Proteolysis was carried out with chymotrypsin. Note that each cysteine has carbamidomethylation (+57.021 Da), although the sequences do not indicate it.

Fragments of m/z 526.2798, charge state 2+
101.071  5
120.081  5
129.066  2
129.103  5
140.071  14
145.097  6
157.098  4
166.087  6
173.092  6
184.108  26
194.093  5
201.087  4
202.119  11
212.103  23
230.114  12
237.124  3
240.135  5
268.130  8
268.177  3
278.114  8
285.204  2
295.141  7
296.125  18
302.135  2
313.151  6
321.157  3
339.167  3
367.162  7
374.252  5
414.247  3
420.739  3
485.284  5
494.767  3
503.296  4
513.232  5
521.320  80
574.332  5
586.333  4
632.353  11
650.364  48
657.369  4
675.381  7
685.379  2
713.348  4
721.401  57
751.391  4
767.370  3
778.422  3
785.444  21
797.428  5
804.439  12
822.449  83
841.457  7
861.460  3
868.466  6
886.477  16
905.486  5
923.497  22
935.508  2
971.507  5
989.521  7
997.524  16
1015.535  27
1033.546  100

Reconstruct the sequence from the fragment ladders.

Precursor neutral mass is 1050.545 Da (m/z 526.2798, charge state 2+).

y ions read from the C-terminal end; the starting point is water plus a proton (19.018):
y1 166.087: +147.069 = F
y2 237.124: +71.037 = A
y4 521.320: +284.196 = possibly K + R
y5 650.364: +129.044 = E
y6 721.401: +71.037 = A
y7 822.449: +101.048 = T
y8 923.497: +101.048 = T
From the final y ion to the whole peptide (MH+): 128.06 = Q

Reading the b ions from the N-terminus, with a proton (1.007) as the start:
b2 230.114: +229.107 = possibly Q + T
b? 886.477: +656.363 = an unassigned stretch
Mass difference, last b ion to MH+ minus H2O: 147.06 = F

Together the steps give QTTAE[gap 284.196]AF, with each open stretch written as its mass.

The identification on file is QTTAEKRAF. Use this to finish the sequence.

- KR: calculated 284.196, observed 284.196
Whole peptide: calculated 1050.546 Da, measured 1050.545.

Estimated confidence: 99%
Fragment matches:
101.071 → a1
120.081 → Imm-F
145.097 → internal TA-CO
166.087 → y1
173.092 → internal TA
201.087 → internal AE
202.119 → a2
212.103 → b2-H2O
230.114 → b2
237.124 → y2
285.204 → internal KR
302.135 → internal TAE
313.151 → b3-H2O
414.247 → internal EKR
485.284 → internal AEKR
513.232 → b5-H2O
521.320 → y4
632.353 → y5-H2O
650.364 → y5
721.401 → y6
797.428 → b7-H2O
804.439 → y7-H2O
822.449 → y7
868.466 → b8-H2O
886.477 → b8
905.486 → y8-H2O
923.497 → y8